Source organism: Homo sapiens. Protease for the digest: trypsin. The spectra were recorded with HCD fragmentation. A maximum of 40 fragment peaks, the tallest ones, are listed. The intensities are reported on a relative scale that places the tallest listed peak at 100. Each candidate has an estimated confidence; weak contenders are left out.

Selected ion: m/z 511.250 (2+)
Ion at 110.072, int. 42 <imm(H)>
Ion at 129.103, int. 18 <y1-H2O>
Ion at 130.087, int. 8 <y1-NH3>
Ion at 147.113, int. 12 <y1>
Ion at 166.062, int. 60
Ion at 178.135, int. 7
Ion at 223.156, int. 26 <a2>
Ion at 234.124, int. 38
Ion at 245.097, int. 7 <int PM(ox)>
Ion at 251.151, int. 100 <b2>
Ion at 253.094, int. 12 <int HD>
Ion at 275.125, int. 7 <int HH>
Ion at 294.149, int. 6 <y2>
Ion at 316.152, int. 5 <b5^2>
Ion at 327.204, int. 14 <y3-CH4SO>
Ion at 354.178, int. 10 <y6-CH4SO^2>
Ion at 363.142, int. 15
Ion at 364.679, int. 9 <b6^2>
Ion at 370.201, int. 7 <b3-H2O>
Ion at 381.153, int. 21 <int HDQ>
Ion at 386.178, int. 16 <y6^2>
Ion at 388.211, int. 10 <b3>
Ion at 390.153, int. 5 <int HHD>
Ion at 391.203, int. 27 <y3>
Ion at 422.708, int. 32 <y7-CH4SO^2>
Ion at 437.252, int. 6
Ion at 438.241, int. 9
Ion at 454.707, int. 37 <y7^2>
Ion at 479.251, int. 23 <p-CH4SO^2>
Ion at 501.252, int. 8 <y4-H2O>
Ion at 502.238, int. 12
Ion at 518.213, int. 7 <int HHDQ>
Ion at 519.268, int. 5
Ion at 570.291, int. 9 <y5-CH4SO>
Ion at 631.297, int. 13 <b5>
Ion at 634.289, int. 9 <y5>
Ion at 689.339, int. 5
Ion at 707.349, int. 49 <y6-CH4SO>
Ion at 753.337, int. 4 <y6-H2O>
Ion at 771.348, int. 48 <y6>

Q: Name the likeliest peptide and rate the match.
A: IHHDQPM(ox)K
Conf.: 0.99

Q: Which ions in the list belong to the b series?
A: b2, b3, b5 and b6.

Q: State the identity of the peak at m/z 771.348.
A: The ion at m/z 771.348 is y6, corresponding to the last 6 residues (HDQPMK), charge 1+.

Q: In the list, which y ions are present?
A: y1, y2, y3, y5, y6 and y7.

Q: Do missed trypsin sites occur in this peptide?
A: No, none.